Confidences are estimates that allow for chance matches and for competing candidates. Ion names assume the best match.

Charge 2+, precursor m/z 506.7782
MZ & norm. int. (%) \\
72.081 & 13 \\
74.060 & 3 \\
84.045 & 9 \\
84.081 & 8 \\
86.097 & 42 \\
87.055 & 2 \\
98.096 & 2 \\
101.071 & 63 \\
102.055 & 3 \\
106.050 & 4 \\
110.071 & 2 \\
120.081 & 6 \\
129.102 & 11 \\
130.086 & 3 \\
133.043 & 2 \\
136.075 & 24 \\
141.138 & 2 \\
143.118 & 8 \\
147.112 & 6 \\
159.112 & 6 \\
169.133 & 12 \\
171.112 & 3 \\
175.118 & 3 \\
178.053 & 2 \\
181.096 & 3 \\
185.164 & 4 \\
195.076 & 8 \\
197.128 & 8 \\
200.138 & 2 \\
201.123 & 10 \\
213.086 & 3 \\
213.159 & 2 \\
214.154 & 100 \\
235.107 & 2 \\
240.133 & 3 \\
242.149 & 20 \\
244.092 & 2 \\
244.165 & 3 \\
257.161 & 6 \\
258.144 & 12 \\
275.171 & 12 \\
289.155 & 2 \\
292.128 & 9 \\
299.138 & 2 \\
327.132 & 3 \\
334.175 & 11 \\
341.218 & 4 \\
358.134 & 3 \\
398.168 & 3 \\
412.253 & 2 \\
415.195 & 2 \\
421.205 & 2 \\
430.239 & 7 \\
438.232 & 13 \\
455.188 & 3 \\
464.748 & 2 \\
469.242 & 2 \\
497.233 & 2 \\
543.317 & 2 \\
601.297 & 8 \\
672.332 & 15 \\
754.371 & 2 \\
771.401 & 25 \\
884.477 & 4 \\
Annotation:
m/z 147.112: y_1
m/z 275.171: y_2
m/z 438.232: y_3
m/z 601.297: y_4
m/z 672.332: y_5
m/z 771.401: y_6
m/z 884.477: y_7
m/z 242.149: b_2
m/z 341.218: b_3
m/z 412.253: b_4
m/z 129.102: y_1-H2O
m/z 130.086: y_1-NH3
m/z 257.161: y_2-H2O
m/z 258.144: y_2-NH3
m/z 421.205: y_3-NH3
m/z 754.371: y_6-NH3
m/z 101.071: a_1
m/z 214.154: a_2
m/z 143.118: internal VA-CO
m/z 171.112: internal VA
m/z 185.164: internal LV-CO
m/z 213.159: internal LV
m/z 235.107: internal AY
m/z 292.128: internal YQ
m/z 299.138: internal YY-CO
m/z 327.132: internal YY
m/z 334.175: internal VAY
m/z 398.168: internal AYY
m/z 455.188: internal YYQ
m/z 497.233: internal VAYY
m/z 72.081: Imm-V
m/z 84.045: Imm-Q-NH3
m/z 84.081: Imm-K-NH3
m/z 86.097: Imm-L/I
m/z 136.075: Imm-Y
Proposed peptide: [+57.0215]-ALVAYYQK [highly likely, 85%]; else something else [less likely, 15%]
Modifications: carbamidomethylation on the N-terminus | Chemical formula: C48H73N11O13 | Intensity explained: 80% | Backbone bonds with an ion: 7 of 7 | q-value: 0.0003 | Organism: Homo sapiens | Residues the ladder does not order: none

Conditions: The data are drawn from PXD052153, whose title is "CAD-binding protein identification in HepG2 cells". Source organism: Homo sapiens. Sample details: strain: HepG2; material: cell lysate; genotype: stable expression of FLAG-tagged CAD; treatment: pull-down with bait FLAG-CAD; extract: anti-FLAG M2 affinity purification, on-bead tryptic digest. The sample was digested using trypsin. Run on Q Exactive, fragmented with HCD.